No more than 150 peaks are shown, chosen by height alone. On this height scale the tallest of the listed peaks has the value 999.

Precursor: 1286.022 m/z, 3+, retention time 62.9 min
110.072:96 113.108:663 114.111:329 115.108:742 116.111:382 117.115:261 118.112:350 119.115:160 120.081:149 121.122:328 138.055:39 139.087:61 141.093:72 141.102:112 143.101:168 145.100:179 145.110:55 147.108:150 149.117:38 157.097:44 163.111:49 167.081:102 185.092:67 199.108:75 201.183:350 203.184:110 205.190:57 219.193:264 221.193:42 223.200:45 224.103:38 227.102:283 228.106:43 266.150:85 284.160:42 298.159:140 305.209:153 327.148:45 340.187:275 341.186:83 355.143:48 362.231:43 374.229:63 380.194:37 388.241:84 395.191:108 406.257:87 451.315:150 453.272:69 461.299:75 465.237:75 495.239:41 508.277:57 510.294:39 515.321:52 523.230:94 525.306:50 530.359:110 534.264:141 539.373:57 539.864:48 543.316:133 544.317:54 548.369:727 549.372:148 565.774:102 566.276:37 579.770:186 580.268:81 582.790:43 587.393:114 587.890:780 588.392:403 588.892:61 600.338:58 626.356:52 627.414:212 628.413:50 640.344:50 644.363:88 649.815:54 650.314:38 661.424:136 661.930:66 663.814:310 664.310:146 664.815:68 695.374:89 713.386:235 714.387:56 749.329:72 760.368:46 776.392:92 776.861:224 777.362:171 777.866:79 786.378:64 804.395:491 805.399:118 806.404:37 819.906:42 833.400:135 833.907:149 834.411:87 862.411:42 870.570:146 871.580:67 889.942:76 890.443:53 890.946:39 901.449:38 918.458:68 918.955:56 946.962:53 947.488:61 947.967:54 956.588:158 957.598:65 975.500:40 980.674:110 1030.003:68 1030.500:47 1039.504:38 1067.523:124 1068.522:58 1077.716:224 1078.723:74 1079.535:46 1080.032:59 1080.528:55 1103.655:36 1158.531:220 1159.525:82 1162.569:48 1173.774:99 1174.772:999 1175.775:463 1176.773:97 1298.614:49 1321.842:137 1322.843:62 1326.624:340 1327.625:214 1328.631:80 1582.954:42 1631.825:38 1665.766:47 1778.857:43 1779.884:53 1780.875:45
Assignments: 451.32 y1, 548.37 y2, 980.67 y3, 1077.72 y4, 539.37 y4++, 1174.77 y5, 587.89 y5++, 1321.84 y6, 661.42 y6++, 530.36 y2-H2O, 266.15 internal PAP, 284.16 internal PSV, 355.14 internal PPC(cam), 395.19 internal PAPE, 627.41 internal PPK(itraq8), 305.21 intact tag, 113.11 reporter, 114.11 reporter, 115.11 reporter, 116.11 reporter, 117.12 reporter, 118.11 reporter, 119.12 reporter, 121.12 reporter, 549.37 y2 13C, 588.39 y5++ 13C, 588.89 y5++ 13C2, 628.41 internal PPK(itraq8) 13C, 661.93 y6++ 13C, 1078.72 y4 13C, 1175.78 y5 13C, 1176.77 y5 13C2, 1322.84 y6 13C
Assignment: (itraq8)-YGPPC(cam)PSC(cam)PAPEFLGGPSVFLFPPK(itraq8)PK(itraq8)
Certainty: 90%
Mods: an iTRAQ 8-plex tag on the N-terminus, carbamidomethylation on C5, carbamidomethylation on C8, an iTRAQ 8-plex tag on K25 and an iTRAQ 8-plex tag on K27
Molecular formula: C161[13C]21H275N40[15N]3O44S2
Calculated monoisotopic mass: 3855.0660 Da
Share of listed intensity explained: 44%
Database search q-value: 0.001
Protein: Immunoglobulin heavy constant gamma 4 (IGHG4, P01861)
Residues whose order the peaks leave open: Y1-L21

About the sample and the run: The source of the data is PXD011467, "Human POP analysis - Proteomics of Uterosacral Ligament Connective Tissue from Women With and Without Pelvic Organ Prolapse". Taxon: Homo sapiens. Recorded for this sample: material: uterosacral ligament connective tissue. Protease used: trypsin. The mass spectrometer used for acquisition was Q Exactive.